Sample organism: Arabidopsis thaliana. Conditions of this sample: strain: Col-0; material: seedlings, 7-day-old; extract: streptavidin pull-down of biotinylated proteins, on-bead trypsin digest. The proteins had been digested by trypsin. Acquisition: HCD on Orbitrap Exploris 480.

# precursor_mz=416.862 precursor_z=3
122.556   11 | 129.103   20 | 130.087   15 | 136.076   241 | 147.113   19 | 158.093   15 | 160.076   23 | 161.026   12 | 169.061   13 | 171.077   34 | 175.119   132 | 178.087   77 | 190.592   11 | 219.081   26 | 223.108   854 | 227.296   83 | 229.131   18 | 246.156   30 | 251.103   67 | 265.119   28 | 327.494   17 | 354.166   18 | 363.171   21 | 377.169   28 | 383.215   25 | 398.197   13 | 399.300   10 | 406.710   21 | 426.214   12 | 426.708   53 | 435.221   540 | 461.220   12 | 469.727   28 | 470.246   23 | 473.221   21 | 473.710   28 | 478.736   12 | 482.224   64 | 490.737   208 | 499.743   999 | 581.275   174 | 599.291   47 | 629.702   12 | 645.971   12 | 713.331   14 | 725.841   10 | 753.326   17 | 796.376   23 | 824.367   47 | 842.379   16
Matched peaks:
175.119	y1+ +R
246.156	y2+ +A
383.215	y3+ +H
470.246	y4+ +S
599.291	y5+ +E
406.710	y7++ +GR
435.221	y8++ +G
499.743	y9++ +E
581.275	y10++ +Y
251.103	b2+ +SY
158.093	y1-NH3+
229.131	y2-NH3+
398.197	y7-NH3++
426.214	y8-H2O++
426.708	y8-NH3++
490.737	y9-H2O++
223.108	a2+
136.076	imm. Y
Candidate sequences:
1. SYEGGRESHAR 99%
Elemental formula: C50H77N19O19
Monoisotopic mass: 1247.5643 Da
Matched intensity: 82%
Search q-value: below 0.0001
Stretches of unproven order: G5-R6